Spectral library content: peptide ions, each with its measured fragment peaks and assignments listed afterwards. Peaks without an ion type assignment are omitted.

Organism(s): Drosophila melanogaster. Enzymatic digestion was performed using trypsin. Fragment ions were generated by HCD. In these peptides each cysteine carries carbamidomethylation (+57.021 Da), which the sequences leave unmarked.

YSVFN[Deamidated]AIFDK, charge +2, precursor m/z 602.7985
(1041.525,82) (y9);
(954.497,121) (y8);
(855.429,347) (y7);
(708.363,331) (y6);
(593.330,208) (y5);
(522.293,170) (y4);
(409.211,265) (y3);
(332.162,158) (b3-H2O);
(300.156,95) (int. N[Deamidated]AI);
(262.141,98) (y2);
(251.103,220) (b2);
(233.093,179) (b2-H2O);
(223.109,335) (a2);
(147.113,242) (y1);
(136.076,999) (Y immonium);
(130.087,120) (y1-NH3);
(129.103,506) (y1-H2O);
(120.081,931) (F immonium)
Assignment confidence: very high, 99%

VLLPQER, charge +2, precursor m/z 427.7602
(755.444,152) (y6);
(642.360,610) (y5);
(625.332,29) (y5-NH3);
(624.347,20) (y5-H2O);
(529.275,999) (y4);
(512.248,66) (y4-NH3);
(511.264,14) (y4-H2O);
(432.222,63) (y3);
(415.196,15) (y3-NH3);
(355.161,25) (int. PQE);
(326.245,18) (b3);
(321.683,22) (y5++);
(304.162,23) (y2);
(265.141,109) (y4++);
(227.177,14) (int. LL);
(226.120,45) (int. PQ);
(213.161,579) (b2);
(199.181,37) (int. LL-CO);
(185.166,663) (a2);
(175.120,123) (y1);
(158.093,16) (y1-NH3);
(112.088,13) (R-NH3 immonium)
Assignment confidence: very high, 99%

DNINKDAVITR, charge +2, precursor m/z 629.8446
(1029.605,100) (y9);
(916.525,654) (y8);
(899.497,126) (y8-NH3);
(802.481,418) (y7);
(700.326,49) (b6);
(674.386,680) (y6);
(621.332,159) (prec-NH3++);
(572.330,86) (y10++);
(559.359,368) (y5);
(515.307,87) (y9++);
(488.321,151) (y4);
(458.764,52) (y8++);
(440.178,42) (b4-NH3);
(389.251,164) (y3);
(343.162,141) (b3);
(315.168,71) (a3);
(276.167,79) (y2);
(259.140,41) (y2-NH3);
(243.146,56) (int. NK);
(230.078,999) (b2);
(228.135,102) (int. NI);
(213.051,85) (b2-NH3);
(212.067,82) (b2-H2O);
(202.083,61) (a2);
(200.140,72) (int. NI-CO);
(175.120,286) (y1)
Assignment confidence: very high, 99%

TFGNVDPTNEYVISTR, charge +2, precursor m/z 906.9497
(1394.691,61) (y12 isotope);
(1393.697,51) (y12);
(1294.634,394) (y11);
(1179.604,999) (y10);
(1162.580,49) (y10-NH3);
(1161.591,52) (y10-H2O);
(1082.548,45) (y9);
(981.507,52) (y8);
(867.462,62) (y7);
(738.416,83) (y6);
(634.287,53) (b6);
(617.260,43) (b6-NH3);
(590.306,41) (y10++);
(575.353,66) (y5);
(519.258,97) (b5);
(502.232,53) (b5-NH3);
(476.285,87) (y4);
(420.190,113) (b4);
(403.163,56) (b4-NH3);
(386.168,86) (int. GNVD);
(363.199,155) (y3);
(319.141,50) (int. FGN);
(306.146,68) (b3);
(288.135,36) (b3-H2O);
(276.167,39) (y2);
(271.141,79) (int. GNV);
(249.124,145) (b2);
(221.129,244) (a2);
(216.099,37) (int. TN);
(214.120,38) (int. NV);
(213.160,36) (int. VI);
(175.120,81) (y1);
(172.072,82) (int. GN);
(136.076,59) (Y immonium);
(120.082,102) (F immonium)
Assignment confidence: very high, 99%

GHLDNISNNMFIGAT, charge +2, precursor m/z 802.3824
(1243.555,463) (b11);
(1226.534,152) (b11-NH3);
(1215.562,90) (a11);
(1096.491,483) (b10);
(1079.463,106) (b10-NH3);
(965.444,295) (b9);
(650.327,269) (b6);
(622.335,89) (a6);
(540.230,92) (b10-NH3++);
(537.243,110) (b5);
(483.229,126) (b9++);
(361.209,137) (y4);
(343.200,133) (y4-H2O);
(318.183,81) (int. FIG);
(308.173,81) (b3);
(242.151,207) (int. IGA);
(230.115,428) (y3-H2O);
(195.089,193) (b2);
(191.104,112) (y2);
(173.093,284) (y2-H2O);
(120.081,999) (F immonium);
(120.066,161) (y1);
(110.072,168) (H immonium);
(104.054,287) (M immonium)
Assignment confidence: very high, 99%